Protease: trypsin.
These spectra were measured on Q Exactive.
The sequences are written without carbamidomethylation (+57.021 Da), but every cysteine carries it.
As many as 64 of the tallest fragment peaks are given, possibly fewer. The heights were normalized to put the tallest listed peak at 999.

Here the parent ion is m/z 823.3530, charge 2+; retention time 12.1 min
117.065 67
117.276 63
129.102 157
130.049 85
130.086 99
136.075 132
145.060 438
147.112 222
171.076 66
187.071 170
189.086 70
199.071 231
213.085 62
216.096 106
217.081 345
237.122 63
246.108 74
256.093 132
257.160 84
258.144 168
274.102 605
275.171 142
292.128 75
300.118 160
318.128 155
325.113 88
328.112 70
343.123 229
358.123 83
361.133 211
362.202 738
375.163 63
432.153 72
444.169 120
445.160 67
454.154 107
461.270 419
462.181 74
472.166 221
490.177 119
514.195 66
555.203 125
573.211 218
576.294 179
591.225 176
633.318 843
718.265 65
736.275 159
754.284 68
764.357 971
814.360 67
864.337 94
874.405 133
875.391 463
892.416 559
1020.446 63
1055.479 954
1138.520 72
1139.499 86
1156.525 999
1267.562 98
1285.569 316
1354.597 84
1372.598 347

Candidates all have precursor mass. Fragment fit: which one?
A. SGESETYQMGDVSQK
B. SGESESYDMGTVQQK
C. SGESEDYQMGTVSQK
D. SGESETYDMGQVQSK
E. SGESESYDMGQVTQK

Which one? A, SGESETYQMGDVSQK.

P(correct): 0.99
Peak assignments: y1 (147.112), y2 (275.171), y3 (362.202), y4 (461.270), y5 (576.294), y6 (633.318), y7 (764.357), y8 (892.416), y9 (1055.479), y10 (1156.525), y11 (1285.569), y12 (1372.598), b2 (145.060), b3 (274.102), b4 (361.133), b5 (490.177), b6 (591.225), b7 (754.284), y1-H2O (129.102), y1-NH3 (130.086), y2-H2O (257.160), y2-NH3 (258.144), y8-H2O (874.405), y8-NH3 (875.391), y10-H2O (1138.520), y10-NH3 (1139.499), y11-H2O (1267.562), y12-H2O (1354.597), b3-H2O (256.093), b4-H2O (343.123), b5-H2O (472.166), b6-H2O (573.211), b7-H2O (736.275), b8-H2O (864.337), a2 (117.065), a3 (246.108), a5 (462.181), int GE (187.071), int ES-CO (189.086), int ES-H2O (199.071), int SQ (216.096), int ES (217.081), int YQ (292.128), int SET-H2O (300.118), int SET (318.128), int QMGD (432.153), immonium Y (136.075)